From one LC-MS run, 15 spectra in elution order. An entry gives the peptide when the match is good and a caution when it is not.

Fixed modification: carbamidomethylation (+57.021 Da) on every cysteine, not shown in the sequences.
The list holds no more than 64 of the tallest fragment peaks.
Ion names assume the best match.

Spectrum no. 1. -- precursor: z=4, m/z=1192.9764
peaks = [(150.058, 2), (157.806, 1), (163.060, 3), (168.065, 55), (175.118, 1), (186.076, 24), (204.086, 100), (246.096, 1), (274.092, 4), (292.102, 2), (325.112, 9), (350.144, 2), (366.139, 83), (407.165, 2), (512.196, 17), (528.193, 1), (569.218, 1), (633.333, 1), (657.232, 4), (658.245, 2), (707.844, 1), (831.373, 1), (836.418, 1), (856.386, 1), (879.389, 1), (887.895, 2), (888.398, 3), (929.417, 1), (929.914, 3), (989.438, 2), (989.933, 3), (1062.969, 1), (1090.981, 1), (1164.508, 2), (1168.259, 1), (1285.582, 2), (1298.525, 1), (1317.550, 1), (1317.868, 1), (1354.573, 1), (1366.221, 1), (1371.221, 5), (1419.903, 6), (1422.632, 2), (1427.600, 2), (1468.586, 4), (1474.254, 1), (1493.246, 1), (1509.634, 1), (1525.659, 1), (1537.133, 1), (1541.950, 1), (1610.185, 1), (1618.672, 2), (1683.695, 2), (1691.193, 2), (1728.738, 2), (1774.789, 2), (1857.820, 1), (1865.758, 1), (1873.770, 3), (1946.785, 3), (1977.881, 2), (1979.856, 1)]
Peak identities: y1 +R = 175.12 | y11 = 1285.58 | y12 +H = 1422.63 | HexNAc-2H2O oxonium = 168.07 | HexNAc-H2O oxonium = 186.08 | HexNAc oxonium = 204.09 | NeuAc-H2O oxonium = 274.09 | NeuAc oxonium = 292.10 | HexHexNAc oxonium = 366.14 | HexHexNAcFuc oxonium = 512.20 | Hex2HexNAc oxonium = 528.19 | HexHexNAcNeuAc oxonium = 657.23 | Y0^2 = 887.90 | Y1^2 = 989.44 | Y2^2 = 1090.98 | Y0 = 1774.79 | Y1 = 1977.88 | Y0^2 13C = 888.40 | Y1^2 13C = 989.93
Candidate sequences:
  N(HexNAc7Hex7Fuc1NeuAc1)HTHGACLVECPSHR at M+1 [probable, 90%]
Molecular formula: C186H299N35O105S2
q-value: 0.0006

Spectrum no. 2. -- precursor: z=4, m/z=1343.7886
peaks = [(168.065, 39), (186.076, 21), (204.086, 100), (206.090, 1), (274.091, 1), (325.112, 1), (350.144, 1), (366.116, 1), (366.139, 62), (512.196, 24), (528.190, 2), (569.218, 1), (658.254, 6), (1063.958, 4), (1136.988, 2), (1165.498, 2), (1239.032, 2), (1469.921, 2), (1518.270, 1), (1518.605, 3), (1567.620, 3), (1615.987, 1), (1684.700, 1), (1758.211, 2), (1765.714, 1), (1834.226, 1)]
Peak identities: no assignments
Candidate sequences: none found

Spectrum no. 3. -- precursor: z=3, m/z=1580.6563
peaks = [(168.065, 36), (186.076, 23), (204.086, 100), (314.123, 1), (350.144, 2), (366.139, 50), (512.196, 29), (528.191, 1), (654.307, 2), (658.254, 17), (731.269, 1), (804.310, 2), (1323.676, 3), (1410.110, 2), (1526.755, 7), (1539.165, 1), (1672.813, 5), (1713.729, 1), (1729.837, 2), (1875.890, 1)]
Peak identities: no assignments
Candidate sequences: unassigned

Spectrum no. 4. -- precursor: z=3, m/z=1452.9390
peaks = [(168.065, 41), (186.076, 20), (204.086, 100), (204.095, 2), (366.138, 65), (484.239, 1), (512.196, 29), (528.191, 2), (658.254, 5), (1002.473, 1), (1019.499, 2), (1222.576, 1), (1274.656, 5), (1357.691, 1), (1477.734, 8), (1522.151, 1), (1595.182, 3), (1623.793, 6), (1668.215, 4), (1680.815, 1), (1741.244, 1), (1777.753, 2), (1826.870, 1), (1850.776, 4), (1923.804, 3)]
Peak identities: no assignments
Candidate sequences: no reliable match

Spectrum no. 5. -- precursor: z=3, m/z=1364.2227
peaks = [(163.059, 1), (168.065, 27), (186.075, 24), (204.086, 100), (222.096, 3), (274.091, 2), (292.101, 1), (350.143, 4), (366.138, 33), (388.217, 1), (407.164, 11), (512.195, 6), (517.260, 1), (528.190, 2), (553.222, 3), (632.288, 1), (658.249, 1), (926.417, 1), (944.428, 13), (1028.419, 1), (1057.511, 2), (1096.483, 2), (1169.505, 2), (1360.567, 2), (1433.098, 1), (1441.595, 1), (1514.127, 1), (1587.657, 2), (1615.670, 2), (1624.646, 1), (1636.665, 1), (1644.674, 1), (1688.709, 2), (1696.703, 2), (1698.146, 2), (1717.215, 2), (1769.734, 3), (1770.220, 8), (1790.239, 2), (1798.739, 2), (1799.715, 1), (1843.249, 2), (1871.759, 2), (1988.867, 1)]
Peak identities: y4 = 388.22 | y5 +E = 517.26 | y6 +D = 632.29 | y9 +PSQ = 944.43 | y10 +L = 1057.51 | y9-H2O = 926.42 | b9-NH3 = 1028.42 | HexNAc-2H2O oxonium = 168.07 | HexNAc-H2O oxonium = 186.08 | HexNAc oxonium = 204.09 | NeuAc-H2O oxonium = 274.09 | NeuAc oxonium = 292.10 | HexHexNAc oxonium = 366.14 | HexHexNAcFuc oxonium = 512.20 | Hex2HexNAc oxonium = 528.19 | Y1^2 = 1096.48 | Y1+Fuc^2 = 1169.51 | Y0 = 1988.87
Candidate sequences:
  WN(HexNAc5Hex4Fuc1NeuAc1)NTGCQALPSQDEGPSK at M+1 [probable, 90%]
Molecular formula: C163H257N31O88S
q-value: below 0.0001

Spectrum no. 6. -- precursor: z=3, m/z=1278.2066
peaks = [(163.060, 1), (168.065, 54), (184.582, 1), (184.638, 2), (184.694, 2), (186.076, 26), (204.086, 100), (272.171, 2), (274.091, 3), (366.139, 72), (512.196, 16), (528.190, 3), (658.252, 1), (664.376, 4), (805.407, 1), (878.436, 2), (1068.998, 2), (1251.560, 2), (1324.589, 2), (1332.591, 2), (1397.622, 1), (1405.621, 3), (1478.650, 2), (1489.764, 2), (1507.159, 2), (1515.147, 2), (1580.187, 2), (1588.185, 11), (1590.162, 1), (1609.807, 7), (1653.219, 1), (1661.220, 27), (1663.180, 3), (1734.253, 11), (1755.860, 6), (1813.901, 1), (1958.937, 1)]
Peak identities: no assignments
Candidate sequences: no peptide assigned

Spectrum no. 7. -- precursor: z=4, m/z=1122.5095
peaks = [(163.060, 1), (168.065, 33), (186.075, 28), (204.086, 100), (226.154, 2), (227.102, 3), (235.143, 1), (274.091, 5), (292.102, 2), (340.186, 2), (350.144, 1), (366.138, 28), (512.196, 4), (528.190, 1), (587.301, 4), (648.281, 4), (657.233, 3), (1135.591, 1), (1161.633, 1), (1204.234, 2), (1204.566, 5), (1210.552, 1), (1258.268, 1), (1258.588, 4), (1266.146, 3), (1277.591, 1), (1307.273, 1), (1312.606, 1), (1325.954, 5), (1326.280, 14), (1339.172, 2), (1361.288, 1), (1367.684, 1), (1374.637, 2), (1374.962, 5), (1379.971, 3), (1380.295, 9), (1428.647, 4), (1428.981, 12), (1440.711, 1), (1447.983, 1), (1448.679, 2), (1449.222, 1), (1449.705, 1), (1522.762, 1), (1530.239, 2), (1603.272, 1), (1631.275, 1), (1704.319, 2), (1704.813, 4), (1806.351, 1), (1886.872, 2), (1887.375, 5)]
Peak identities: no assignments
Candidate sequences: no reliable match

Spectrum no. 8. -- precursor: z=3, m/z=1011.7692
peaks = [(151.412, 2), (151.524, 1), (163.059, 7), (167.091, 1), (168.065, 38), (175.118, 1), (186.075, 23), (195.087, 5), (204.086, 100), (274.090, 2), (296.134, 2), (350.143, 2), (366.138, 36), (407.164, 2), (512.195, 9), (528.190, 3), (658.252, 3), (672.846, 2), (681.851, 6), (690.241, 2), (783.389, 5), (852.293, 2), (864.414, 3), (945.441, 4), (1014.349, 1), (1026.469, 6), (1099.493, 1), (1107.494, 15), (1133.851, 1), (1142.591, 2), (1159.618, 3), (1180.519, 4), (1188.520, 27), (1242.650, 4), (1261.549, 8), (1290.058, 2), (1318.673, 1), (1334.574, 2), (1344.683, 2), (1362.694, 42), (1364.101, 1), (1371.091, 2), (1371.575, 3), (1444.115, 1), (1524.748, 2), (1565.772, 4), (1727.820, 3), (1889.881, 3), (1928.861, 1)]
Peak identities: y1 +R = 175.12 | b2 +GH = 195.09 | b3 +T = 296.13 | a2 = 167.09 | HexNAc-2H2O oxonium = 168.07 | HexNAc-H2O oxonium = 186.08 | HexNAc oxonium = 204.09 | HexHexNAc oxonium = 366.14 | HexHexNAcFuc oxonium = 512.20 | Hex2HexNAc oxonium = 528.19 | Y1^2 = 681.85 | Y2^2 = 783.39 | Y3^2 = 864.41 | Y4^2 = 945.44 | Y5^2 = 1026.47 | Y0 = 1159.62 | Y1 = 1362.69 | Y2 = 1565.77 | Y3 = 1727.82 | Y4 = 1889.88
Candidate sequences:
  GHTLTLNFTR, glycosylated (about 1874 Da of glycan, composition uncertain) [probable, 90%]

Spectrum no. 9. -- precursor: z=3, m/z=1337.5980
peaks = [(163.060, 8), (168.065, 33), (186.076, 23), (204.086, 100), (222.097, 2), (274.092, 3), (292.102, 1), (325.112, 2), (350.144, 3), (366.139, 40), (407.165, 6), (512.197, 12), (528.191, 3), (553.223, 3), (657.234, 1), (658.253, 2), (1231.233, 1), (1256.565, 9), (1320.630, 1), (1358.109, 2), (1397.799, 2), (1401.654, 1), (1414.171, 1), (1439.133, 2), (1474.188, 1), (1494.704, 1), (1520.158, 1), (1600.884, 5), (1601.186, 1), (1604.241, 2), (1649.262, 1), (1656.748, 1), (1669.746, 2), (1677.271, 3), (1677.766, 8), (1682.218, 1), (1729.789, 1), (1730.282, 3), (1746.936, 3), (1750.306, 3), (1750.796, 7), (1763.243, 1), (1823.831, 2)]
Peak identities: no assignments
Candidate sequences: none found

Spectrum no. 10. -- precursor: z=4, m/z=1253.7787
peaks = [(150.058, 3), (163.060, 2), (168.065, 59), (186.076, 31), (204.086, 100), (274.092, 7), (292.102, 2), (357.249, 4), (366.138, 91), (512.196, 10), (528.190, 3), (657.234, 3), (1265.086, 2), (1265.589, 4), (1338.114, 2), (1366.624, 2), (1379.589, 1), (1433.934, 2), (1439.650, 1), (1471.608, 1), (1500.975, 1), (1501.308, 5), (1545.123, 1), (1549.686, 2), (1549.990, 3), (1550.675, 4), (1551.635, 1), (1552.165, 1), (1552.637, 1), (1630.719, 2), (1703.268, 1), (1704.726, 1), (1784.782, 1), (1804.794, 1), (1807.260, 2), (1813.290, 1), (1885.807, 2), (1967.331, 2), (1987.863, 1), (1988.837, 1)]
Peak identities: no assignments
Candidate sequences: no reliable match

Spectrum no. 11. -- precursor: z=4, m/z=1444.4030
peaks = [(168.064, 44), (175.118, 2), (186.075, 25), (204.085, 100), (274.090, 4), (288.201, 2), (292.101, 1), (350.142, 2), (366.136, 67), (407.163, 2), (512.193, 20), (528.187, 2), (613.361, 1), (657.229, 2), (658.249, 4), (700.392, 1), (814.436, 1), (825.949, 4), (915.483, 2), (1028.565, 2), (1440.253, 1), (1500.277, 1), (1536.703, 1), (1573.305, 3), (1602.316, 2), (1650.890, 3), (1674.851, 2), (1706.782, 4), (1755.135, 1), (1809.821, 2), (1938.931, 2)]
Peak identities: y1 +R = 175.12 | y2 +L = 288.20 | y5 +PVE = 613.36 | y6 +S = 700.39 | y7 +N = 814.44 | y8 +T = 915.48 | y9 +L = 1028.57 | y15 = 1650.89 | y15^2 = 825.95 | HexNAc-2H2O oxonium = 168.06 | HexNAc-H2O oxonium = 186.08 | HexNAc oxonium = 204.09 | NeuAc-H2O oxonium = 274.09 | NeuAc oxonium = 292.10 | HexHexNAc oxonium = 366.14 | HexHexNAcFuc oxonium = 512.19 | Hex2HexNAc oxonium = 528.19 | HexHexNAcNeuAc oxonium = 657.23 | Y1^2 = 1500.28 | Y1+Fuc^2 = 1573.31 | Y2+Fuc^2 = 1674.85
Candidate sequences:
  RSNYTPITNVPPEVTVLTNSPVELR, glycosylated (about 2977 Da of glycan, composition uncertain), taking the precursor as the M+1 isotope peak [probable, 90%]

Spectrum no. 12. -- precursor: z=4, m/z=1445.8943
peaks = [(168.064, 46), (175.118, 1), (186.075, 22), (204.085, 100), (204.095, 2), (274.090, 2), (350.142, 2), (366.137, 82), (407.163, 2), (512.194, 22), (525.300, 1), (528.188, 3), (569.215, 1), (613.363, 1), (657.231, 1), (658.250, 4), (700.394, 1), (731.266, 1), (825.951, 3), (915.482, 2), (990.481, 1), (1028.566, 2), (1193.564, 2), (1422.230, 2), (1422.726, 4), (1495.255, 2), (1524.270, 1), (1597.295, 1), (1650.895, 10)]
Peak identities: y1 +R = 175.12 | y5 = 613.36 | y6 +S = 700.39 | y8 +TN = 915.48 | y9 +L = 1028.57 | y15 = 1650.90 | y15^2 = 825.95 | b9 = 990.48 | HexNAc-2H2O oxonium = 168.06 | HexNAc-H2O oxonium = 186.08 | HexNAc oxonium = 204.09 | NeuAc-H2O oxonium = 274.09 | HexHexNAc oxonium = 366.14 | HexHexNAcFuc oxonium = 512.19 | Hex2HexNAc oxonium = 528.19 | HexHexNAcNeuAc oxonium = 657.23 | Y1^2 = 1422.23 | Y1+Fuc^2 = 1495.26 | PITNV internal = 525.30 | Y1^2 13C = 1422.73
Candidate sequences:
  SNYTPITNVPPEVTVLTNSPVELR with an N-glycan of about 3139 Da, composition not settled, taking the precursor as the M+1 isotope peak [probable, 90%]

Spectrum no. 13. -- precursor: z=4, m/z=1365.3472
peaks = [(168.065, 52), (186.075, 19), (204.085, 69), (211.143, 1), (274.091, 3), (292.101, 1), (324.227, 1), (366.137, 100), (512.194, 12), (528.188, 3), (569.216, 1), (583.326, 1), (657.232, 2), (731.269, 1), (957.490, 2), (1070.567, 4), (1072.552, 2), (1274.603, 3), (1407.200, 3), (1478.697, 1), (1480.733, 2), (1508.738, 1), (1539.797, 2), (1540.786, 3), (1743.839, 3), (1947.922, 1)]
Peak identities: no assignments
Candidate sequences: not identified

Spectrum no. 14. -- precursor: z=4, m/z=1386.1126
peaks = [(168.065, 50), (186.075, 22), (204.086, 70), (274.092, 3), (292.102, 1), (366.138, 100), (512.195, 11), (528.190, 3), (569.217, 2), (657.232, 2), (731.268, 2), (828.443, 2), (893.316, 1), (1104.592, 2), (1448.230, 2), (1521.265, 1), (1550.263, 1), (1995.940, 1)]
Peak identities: no assignments
Candidate sequences: unknown

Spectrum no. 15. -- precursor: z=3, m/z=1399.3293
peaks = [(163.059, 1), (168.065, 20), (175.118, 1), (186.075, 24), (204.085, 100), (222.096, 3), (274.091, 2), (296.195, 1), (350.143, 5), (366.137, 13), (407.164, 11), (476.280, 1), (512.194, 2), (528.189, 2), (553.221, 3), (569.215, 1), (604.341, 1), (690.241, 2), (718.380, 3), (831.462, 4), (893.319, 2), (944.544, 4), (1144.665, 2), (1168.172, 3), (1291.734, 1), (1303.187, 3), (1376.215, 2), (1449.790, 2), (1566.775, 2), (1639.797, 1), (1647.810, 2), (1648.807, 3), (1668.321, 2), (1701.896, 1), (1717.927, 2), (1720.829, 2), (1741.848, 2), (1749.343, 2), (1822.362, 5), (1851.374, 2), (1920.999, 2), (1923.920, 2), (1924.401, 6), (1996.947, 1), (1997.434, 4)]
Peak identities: y1 +R = 175.12 | y4 +LTS = 476.28 | y5 +Q = 604.34 | y6 +N = 718.38 | y7 +L = 831.46 | y8 +I = 944.54 | y10 +TV = 1144.67 | y11 +F = 1291.73 | y13 +GT = 1449.79 | y16 +PGN = 1717.93 | b3-H2O = 296.20 | HexNAc-2H2O oxonium = 168.07 | HexNAc-H2O oxonium = 186.08 | HexNAc oxonium = 204.09 | HexHexNAc oxonium = 366.14 | HexHexNAcFuc oxonium = 512.19 | Hex2HexNAc oxonium = 528.19 | Y1^2 = 1303.19 | Y1+Fuc^2 = 1376.22 | Y4^2 = 1566.78 | Y5^2 = 1647.81
Candidate sequences:
  LSLLEEPGNGTFTVILNQLTSR with an N-glycan of about 1794 Da, composition not settled [probable, 90%]

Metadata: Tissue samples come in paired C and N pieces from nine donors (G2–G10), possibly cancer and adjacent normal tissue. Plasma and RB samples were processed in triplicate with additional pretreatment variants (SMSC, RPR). For digestion, trypsin was used. Dissociation method: HCD.